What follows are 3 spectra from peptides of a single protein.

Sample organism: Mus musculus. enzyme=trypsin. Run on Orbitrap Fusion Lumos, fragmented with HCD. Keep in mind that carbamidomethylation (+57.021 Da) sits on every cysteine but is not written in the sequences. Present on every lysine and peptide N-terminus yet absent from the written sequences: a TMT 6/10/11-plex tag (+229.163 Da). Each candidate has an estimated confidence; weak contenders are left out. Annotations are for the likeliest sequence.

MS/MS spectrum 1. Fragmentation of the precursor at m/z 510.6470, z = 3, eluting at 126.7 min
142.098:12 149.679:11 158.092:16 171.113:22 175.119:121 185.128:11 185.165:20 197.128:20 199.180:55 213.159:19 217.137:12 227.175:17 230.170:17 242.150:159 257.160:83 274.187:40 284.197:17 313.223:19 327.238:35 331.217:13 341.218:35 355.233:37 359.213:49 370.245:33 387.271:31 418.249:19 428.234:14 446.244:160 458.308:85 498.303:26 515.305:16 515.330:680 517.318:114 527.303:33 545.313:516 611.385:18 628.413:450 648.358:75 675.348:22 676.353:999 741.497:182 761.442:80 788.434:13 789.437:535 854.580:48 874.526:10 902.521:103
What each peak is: y1-NH3 = 158.092, internal IG = 171.113, y1 = 175.119, internal AL = 185.128, internal LV-CO = 185.165, internal II-CO = 199.180, internal LV = 213.159, internal II = 227.175, whole tag = 230.170, internal IGA = 242.150, y2-NH3 = 257.160, y2 = 274.187, internal IIG = 284.197, a1 = 331.217, internal GALV = 341.218, internal IIGA = 355.233, b1 = 359.213, y3-NH3 = 370.245, y3 = 387.271, a2 = 418.249, b2-H2O = 428.234, b2 = 446.244, y4 = 458.308, y5-NH3 = 498.303, y5 = 515.330, a3 = 517.318, b3-H2O = 527.303, b3 = 545.313, y6-NH3 = 611.385, y6 = 628.413, a4 = 648.358, b4 = 676.353, y7 = 741.497, a5 = 761.442, b5 = 789.437, y8 = 854.580, a6 = 874.526, b6 = 902.521
Proposed sequence: ESVMIIIGALVR [near certain, 99%]

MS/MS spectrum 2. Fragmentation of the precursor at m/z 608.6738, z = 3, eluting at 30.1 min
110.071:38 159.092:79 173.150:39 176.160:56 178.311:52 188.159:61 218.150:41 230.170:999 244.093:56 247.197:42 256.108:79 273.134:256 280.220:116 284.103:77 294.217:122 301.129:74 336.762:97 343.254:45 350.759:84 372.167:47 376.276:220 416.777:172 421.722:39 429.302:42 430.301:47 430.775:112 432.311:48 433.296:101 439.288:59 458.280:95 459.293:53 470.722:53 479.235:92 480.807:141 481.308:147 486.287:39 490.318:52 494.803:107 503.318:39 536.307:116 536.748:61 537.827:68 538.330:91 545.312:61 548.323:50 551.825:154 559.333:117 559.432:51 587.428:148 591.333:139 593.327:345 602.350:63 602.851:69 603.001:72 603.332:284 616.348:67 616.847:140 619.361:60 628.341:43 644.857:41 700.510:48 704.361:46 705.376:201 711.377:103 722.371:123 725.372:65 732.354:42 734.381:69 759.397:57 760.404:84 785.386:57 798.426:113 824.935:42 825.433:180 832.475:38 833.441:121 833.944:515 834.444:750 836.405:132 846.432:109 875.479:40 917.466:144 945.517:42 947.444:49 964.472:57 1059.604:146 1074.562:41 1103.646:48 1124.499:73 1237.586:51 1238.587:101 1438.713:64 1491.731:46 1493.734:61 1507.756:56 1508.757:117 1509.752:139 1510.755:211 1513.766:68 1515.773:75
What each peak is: whole tag = 230.170, b1++ = 294.217, b2++ = 350.759, y1 = 376.276, b3++ = 430.775, b4-NH3++ = 486.287, b4++ = 494.803, y2 = 536.307, b5++ = 551.825, a1 = 559.432, b1 = 587.428, y3 = 593.327, p-NH3+++ = 603.001, b6++ = 616.348, b7++ = 644.857, b2 = 700.510, y4-H2O = 704.361, y4 = 722.371, y5 = 836.405, y6-NH3 = 947.444, y6 = 964.472, y7 = 1124.499, y8 = 1237.586
Proposed sequence: KLCQNEGCK [near certain, 99%]

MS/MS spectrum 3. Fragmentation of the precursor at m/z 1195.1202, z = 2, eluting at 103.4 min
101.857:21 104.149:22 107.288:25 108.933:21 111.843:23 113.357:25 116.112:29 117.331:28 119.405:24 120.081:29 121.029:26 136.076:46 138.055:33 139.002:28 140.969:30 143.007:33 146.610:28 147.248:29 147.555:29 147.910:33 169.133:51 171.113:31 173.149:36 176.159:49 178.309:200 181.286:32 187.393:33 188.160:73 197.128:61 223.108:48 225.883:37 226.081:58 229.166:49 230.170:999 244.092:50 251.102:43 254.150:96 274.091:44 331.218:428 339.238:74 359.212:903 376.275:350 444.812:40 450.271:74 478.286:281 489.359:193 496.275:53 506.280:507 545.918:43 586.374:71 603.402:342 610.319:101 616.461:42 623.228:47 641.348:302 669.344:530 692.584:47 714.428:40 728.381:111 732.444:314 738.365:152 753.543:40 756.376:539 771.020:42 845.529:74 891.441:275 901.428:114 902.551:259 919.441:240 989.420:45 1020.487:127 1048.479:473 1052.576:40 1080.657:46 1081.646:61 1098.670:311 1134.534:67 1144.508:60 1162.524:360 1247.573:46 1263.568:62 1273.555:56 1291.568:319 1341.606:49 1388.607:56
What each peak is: F immonium = 120.081, Y immonium = 136.076, internal PV-CO = 169.133, internal GI = 171.113, internal PV = 197.128, internal YS-CO = 223.108, internal EN-H2O = 226.081, whole tag = 230.170, internal EN = 244.092, internal YS = 251.102, internal PVG = 254.150, a1 = 331.218, b1 = 359.212, y1 = 376.275, a2 = 478.286, y2 = 489.359, internal PVGIE = 496.275, b2 = 506.280, y3-NH3 = 586.374, y3 = 603.402, internal PVGIEN = 610.319, a3 = 641.348, b3 = 669.344, y4-H2O = 714.428, a4 = 728.381, y4 = 732.444, b4-H2O = 738.365, b4 = 756.376, y5 = 845.529, a5 = 891.441, b5-H2O = 901.428, y6 = 902.551, b5 = 919.441, a6 = 1020.487, b6 = 1048.479, y8-H2O = 1080.657, y8-NH3 = 1081.646, y8 = 1098.670, a7 = 1134.534, b7-H2O = 1144.508, b7 = 1162.524, a8 = 1263.568, b8-H2O = 1273.555, b8 = 1291.568, b9 = 1388.607
Proposed sequence: EFYSYENEPVGIENLK [near certain, 99%]

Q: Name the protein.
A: Microsomal triglyceride transfer protein large subunit (Mttp, O08601).

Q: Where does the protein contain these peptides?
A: EFYSYENEPVGIENLK (134-149), ESVMIIIGALVR (426-437), KLCQNEGCK (438-446).

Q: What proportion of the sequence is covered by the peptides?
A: Residue count: 37 covered of 894 total (4%).